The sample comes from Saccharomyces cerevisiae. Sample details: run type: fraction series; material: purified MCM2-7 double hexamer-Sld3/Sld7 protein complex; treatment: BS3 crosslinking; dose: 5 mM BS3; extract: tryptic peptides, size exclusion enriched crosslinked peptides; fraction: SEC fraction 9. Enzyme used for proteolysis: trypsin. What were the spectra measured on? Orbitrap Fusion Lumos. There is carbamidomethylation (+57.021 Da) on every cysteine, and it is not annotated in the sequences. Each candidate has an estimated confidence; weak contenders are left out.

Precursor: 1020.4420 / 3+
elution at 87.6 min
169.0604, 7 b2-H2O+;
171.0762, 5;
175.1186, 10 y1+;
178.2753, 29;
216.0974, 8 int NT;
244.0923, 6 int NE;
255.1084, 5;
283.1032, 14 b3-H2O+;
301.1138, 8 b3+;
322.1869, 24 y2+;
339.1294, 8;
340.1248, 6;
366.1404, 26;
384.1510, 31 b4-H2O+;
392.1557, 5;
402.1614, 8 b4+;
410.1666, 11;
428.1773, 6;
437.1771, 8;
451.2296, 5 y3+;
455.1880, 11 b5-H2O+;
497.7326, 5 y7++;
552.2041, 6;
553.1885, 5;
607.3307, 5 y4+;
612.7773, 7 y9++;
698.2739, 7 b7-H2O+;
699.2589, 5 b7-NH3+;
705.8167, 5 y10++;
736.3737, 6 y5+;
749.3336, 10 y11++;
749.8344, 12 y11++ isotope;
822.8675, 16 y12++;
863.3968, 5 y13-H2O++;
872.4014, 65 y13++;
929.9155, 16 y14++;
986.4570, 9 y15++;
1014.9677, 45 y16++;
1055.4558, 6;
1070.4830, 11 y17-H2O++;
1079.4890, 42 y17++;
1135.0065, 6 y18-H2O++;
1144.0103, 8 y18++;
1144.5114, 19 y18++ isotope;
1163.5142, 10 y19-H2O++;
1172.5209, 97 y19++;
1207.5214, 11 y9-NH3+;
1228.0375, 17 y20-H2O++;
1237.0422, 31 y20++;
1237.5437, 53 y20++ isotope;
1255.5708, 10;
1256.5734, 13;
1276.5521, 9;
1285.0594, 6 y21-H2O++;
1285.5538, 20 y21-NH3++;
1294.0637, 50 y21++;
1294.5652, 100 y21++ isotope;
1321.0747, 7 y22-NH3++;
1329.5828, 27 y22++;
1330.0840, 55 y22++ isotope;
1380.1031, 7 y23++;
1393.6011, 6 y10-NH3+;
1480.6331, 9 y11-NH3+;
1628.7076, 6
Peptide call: EGNTANEGEEGLDVFSWTEEEEREFR, almost certain
Mods: none; Share of listed intensity explained: 85%; Bonds covered: 21 of 25; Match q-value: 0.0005; Order not fixed by the main ion series: E1-N3, T18-E19